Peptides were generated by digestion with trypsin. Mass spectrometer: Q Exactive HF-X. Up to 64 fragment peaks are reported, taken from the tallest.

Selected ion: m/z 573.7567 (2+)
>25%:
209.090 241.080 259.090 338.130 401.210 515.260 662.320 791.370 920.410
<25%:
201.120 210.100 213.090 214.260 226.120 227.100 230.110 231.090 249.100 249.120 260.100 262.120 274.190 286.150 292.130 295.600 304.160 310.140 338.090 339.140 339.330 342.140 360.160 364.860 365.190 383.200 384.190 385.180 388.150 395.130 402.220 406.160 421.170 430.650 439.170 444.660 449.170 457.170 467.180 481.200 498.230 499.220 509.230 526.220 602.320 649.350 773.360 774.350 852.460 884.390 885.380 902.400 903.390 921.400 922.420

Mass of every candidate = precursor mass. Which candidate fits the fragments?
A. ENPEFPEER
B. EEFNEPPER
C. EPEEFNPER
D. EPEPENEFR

(C)
b and y ion matches: 2 for A, 5 for B, 8 for C and 4 for D.

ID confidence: 0.99
Assignments: 209.090 = b2-18, 227.100 = b2, 241.080 = int. EE-18, 259.090 = int. EE, 286.150 = y2-18, 304.160 = y2, 338.130 = b3-18, 383.200 = y3-18, 384.190 = y3-17, 388.150 = int. EEF-18, 401.210 = y3, 406.160 = int. EEF, 467.180 = b4-18, 498.230 = y4-17, 509.230 = y8^2+, 515.260 = y4, 662.320 = y5, 773.360 = y6-18, 774.350 = y6-17, 791.370 = y6, 902.400 = y7-18, 903.390 = y7-17, 920.410 = y7